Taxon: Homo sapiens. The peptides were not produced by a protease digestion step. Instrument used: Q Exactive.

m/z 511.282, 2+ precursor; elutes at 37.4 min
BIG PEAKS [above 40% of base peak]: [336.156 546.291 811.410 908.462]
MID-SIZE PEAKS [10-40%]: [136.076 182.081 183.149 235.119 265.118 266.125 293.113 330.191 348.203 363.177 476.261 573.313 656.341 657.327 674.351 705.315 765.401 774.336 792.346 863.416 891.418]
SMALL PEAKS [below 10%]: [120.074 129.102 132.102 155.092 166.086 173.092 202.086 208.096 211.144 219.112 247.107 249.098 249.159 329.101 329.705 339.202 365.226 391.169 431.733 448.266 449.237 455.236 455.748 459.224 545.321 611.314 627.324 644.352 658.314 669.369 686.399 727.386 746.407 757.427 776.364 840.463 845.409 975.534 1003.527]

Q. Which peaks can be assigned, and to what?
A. y1 +I (132.102), y4 +M(ox)GI (449.237), y5 +P (546.291), y6 +Q (674.351), y7 +H (811.410), y8 +P (908.462), b2 +IP (211.144), b3 +H (348.203), b4 +Q (476.261), b5 +P (573.313), y6-NH3 (657.327), b3-H2O (330.191), a2 (183.149), a4 (448.266), a5 (545.321), int PHQ (363.177)

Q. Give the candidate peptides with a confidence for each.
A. IPHQPM(ox)GII - confident, 99%

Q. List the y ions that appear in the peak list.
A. y1, y4, y5, y6, y7 and y8.

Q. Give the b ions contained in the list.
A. b2, b3, b4 and b5.

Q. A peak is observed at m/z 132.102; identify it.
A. The peak at m/z 132.102 belongs to y1, i.e. the last residue (I), charge 1+.

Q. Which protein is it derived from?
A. Low-density lipoprotein receptor-related protein 1B (LRP1B, Q9NZR2), residues 2446 to 2454.